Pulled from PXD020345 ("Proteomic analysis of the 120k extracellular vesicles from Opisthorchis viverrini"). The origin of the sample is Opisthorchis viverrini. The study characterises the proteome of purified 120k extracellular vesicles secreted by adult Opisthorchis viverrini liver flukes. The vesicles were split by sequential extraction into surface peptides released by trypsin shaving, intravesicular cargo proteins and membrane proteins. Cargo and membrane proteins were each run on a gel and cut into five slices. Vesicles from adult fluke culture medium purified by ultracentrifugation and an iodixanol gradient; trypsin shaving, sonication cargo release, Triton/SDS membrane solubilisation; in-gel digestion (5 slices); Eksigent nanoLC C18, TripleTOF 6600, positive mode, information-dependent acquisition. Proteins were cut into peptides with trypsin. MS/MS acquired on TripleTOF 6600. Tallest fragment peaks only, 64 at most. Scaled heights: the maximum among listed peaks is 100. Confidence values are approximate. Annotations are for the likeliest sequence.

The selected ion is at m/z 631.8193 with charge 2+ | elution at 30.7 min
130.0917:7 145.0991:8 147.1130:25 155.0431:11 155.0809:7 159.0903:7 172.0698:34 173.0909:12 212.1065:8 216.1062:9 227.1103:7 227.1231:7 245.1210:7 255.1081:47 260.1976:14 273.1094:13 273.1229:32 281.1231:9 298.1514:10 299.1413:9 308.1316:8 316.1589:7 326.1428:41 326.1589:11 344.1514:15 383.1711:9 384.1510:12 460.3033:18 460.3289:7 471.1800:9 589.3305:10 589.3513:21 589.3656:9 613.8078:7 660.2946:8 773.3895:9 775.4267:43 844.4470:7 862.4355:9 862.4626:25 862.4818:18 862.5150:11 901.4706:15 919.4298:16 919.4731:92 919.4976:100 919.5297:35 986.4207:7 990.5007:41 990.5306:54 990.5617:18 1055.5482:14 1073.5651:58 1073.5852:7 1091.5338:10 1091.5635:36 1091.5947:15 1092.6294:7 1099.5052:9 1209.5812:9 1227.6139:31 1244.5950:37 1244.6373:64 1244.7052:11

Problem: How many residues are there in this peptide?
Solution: A total of 12 residues.

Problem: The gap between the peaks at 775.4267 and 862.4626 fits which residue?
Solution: Between the peaks lies a gap of 87.0359, matching serine (S), for which the residue mass is 87.0320.

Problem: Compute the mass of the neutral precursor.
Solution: 1261.624 Da, where the mass equals 2 times (m/z − 1.00728).

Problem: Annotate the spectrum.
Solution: y1 +K 147.1130; y2 +I 260.1976; y5 +ESL 589.3513; y6 +W 775.4267; y7 +S 862.4626; y8 +G 919.4976; y9 +A 990.5306; y10 +T 1091.5635; b2 +GN 172.0698; b3 +T 273.1229; b4 +A 344.1514; y7-18 844.4470; y8-18 901.4706; y10-18 1073.5651; b2-17 155.0431; b3-18 255.1081; b4-18 326.1428; b5-18 383.1711; b5-17 384.1510; b6-17 471.1800; b10-17 986.4207; b11-17 1099.5052; a3 245.1210; a4 316.1589; int(TA-18) 155.0809; int(TA) 173.0909; immonium W 159.0903

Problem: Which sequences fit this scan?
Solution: GNTAGSWESLIK 0.99